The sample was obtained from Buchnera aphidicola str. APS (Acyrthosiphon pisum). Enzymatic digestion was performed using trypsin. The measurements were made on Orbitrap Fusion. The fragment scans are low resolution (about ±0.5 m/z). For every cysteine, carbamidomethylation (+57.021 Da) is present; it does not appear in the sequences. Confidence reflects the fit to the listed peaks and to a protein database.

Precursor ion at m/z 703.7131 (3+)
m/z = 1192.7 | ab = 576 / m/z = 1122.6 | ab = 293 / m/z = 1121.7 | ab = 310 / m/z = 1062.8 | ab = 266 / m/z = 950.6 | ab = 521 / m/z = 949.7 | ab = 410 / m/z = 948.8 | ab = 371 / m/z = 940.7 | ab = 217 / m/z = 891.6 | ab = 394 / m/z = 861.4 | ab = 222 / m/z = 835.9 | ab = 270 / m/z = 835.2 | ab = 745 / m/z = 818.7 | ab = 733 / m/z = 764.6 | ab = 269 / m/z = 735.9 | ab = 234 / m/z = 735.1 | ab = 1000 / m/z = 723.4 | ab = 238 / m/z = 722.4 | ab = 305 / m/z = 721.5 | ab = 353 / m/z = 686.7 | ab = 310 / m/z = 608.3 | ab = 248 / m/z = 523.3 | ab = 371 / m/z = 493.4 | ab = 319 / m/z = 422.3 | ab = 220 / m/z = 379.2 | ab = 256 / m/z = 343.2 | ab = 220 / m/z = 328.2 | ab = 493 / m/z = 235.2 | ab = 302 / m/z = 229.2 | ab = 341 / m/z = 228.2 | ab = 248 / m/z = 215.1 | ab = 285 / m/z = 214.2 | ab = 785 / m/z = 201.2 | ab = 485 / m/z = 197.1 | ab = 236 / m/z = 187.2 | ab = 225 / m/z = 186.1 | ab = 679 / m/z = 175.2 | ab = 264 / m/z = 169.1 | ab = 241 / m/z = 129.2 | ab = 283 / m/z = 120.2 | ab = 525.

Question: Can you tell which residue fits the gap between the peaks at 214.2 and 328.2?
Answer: Gap 114.0: asparagine (N), residue mass 114.0.

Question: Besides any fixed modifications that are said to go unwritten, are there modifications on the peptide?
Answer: None to report.

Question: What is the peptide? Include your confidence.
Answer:
* VNNLSLPHIGWNQITFQK	0.99

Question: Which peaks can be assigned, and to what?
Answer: 422.3: y3 | 523.3: y4 | 764.6: y6 | 1121.7: y9 | 686.7: y11^2 | 735.1: y12^2 | 835.2: y14^2 | 891.6: y15^2 | 948.8: y16^2 | 214.2: b2 | 328.2: b3 | 129.2: y1-18 | 861.4: y7-17 | 197.1: b2-17 | 721.5: b7-17 | 186.1: a2 | 835.9: b15-18^2 or b15-17^2 | 120.2: immonium F

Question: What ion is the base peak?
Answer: m/z 735.1 is identified as y12^2, representing the last 12 residues (PHIGWNQITFQK), charge 2+.

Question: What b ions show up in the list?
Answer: b2 and b3.

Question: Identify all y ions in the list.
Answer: y3, y4, y6, y9, y11, y12, y14, y15 and y16.